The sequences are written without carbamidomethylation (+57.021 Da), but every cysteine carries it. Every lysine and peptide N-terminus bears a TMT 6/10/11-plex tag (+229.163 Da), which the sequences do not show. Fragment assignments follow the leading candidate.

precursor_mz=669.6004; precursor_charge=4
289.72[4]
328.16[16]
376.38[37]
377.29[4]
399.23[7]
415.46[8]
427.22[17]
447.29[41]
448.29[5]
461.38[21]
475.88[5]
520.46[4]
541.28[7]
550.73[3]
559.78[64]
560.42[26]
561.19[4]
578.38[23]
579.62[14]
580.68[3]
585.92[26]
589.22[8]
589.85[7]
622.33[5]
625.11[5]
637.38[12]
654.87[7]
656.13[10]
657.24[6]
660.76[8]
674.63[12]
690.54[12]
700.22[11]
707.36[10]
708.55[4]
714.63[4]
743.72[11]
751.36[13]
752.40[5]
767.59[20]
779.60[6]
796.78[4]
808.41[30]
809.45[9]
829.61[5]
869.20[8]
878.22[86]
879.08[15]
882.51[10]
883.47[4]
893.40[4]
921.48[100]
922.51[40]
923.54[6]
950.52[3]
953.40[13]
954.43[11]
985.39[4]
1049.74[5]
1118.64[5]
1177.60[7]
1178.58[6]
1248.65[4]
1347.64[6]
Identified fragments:
- y3++, 289.72
- y1, 376.38
- y1 iso1, 377.29
- b2-H2O, 427.22
- y2, 447.29
- y2 iso1, 448.29
- b6++, 461.38
- y6++, 475.88
- y8++, 559.78
- y3, 578.38
- b10++, 674.63
- y4, 707.36
- y4 iso1, 708.55
- b12++, 779.60
- b5, 808.41
- b5 iso1, 809.45
- y13++, 829.61
- y14-H2O++, 869.20
- y14++, 878.22
- y5, 893.40
- b6, 921.48
- b6 iso1, 922.51
- y6, 950.52
- b17++, 1049.74
- y8, 1118.64
- b9, 1248.65
- b10, 1347.64
Possible identities:
  QSSFEIPDDVPLPAGWEMAK | high, 99%
Modified residues: only the fixed ones
Chemical formula: C116[13C]8H189N25[15N]2O36S
Calculated monoisotopic mass: 2674.3718 Da
Error: +0.2 ppm
Share of listed intensity explained: 62%
Bond coverage: 12 of 19
From protein: Transcriptional coactivator YAP1 (YAP1, P46937)
Position in protein: 162-181
Organism: Homo sapiens
Neutral mass: 2674.372 Da
Order taken from the database: Q1-E5, P11-L12, P13-A14

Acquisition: Material from Homo sapiens was analysed. Sample conditions: fraction: 5. Digestion of the proteins employed trypsin. Setup: Orbitrap Fusion Lumos, CID. Fragment m/z values are accurate only to about 0.5.